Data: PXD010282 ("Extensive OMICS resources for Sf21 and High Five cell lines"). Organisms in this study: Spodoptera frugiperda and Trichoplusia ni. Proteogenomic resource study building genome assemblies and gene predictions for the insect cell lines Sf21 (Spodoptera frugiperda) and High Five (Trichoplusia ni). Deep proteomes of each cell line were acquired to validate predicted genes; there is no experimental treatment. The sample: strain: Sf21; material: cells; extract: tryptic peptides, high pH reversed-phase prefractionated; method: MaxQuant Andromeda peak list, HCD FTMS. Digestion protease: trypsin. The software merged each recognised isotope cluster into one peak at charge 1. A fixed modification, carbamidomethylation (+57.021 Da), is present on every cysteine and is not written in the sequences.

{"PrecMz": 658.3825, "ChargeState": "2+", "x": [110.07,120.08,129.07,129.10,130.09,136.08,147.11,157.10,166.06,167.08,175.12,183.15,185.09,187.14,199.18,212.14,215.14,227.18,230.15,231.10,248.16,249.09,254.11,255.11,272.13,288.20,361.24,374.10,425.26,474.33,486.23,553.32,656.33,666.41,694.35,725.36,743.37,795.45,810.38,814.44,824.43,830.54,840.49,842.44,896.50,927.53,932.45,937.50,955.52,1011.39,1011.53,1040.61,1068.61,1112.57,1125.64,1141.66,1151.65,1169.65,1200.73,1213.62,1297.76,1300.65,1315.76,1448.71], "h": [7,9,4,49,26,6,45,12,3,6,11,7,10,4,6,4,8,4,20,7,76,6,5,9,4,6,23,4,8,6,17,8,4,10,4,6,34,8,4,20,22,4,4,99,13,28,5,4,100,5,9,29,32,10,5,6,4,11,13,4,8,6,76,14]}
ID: DRVDIGSVIITK [confident]
Modifications: none | Calculated mass: 1314.7507 Da | Precursor error: -0.2 ppm | Intensity explained: 76% | Bond coverage: 8 of 11 | Source protein: Signal recognition particle 54 kDa protein (LOC118275903, A0A2H1W1X2) | Neutral mass: 1314.750 Da | Stretches of unproven order: R2-D4, I5-G6
Fragment annotation: 955.52 = b9, 842.44 = b8, 1315.76 = prec, 248.16 = y2, 129.10 = y1-18, 147.11 = y1, 743.37 = b7, 1068.61 = b10, 1040.61 = a10, 927.53 = a9, 130.09 = y1-17, 361.24 = y3, 824.43 = b8-18, 814.44 = a8, 230.15 = y2-18, 486.23 = b4, 1200.73 = y11, 1169.65 = b11, 255.11 = b2-17, 215.14 = internal IT, 1141.66 = a11, 199.18 = internal II-28, 725.36 = b7-18, 474.33 = y4, 1151.65 = b11-18, 187.14 = internal IT-28, 227.18 = internal II, 830.54 = y8, 656.33 = b6